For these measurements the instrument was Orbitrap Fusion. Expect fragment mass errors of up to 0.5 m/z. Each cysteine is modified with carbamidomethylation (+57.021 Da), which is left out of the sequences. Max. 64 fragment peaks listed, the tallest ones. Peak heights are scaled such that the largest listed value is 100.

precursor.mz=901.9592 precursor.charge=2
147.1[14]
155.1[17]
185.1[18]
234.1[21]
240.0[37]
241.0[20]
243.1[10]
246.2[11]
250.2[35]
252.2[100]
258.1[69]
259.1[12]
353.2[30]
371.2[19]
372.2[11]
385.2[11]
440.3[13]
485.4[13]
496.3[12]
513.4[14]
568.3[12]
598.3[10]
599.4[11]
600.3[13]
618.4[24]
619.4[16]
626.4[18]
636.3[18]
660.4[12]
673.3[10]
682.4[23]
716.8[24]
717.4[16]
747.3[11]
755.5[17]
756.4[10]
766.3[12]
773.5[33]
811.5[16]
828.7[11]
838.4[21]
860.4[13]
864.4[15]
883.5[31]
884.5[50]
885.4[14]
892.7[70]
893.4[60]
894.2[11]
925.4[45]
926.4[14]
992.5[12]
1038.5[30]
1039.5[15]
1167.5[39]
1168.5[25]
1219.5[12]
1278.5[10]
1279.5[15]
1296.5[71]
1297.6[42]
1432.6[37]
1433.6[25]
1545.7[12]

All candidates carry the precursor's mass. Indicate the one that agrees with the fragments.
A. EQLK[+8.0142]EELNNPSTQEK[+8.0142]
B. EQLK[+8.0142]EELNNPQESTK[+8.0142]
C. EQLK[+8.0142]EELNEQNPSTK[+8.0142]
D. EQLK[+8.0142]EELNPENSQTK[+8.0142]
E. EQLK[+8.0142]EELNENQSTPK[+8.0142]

E, that is, EQLK[+8.0142]EELNENQSTPK[+8.0142]. Matched b and y fragment ions: 17 for A, 16 for B, 17 for C, 15 for D and 21 for E.

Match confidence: high, 99%
Ions assigned:
155.1,y1+
252.2,y2+
440.3,y4+
568.3,y5+
682.4,y6+
811.5,y7+
925.4,y8+
1038.5,y9+
1167.5,y10+
1296.5,y11+
1432.6,y12+
1545.7,y13+
773.5,y13++
258.1,b2+
371.2,b3+
636.3,b5+
992.5,b8+
234.1,y2-H2O+
1279.5,y11-NH3+
240.0,b2-H2O+
747.3,b6-H2O+
860.4,b7-H2O+
353.2,y3+ or b3-H2O+
618.4,b5-H2O+ or b10++
892.7,p-H2O++
926.4,y8+ 13C
1039.5,y9+ 13C
1168.5,y10+ 13C
1297.6,y11+ 13C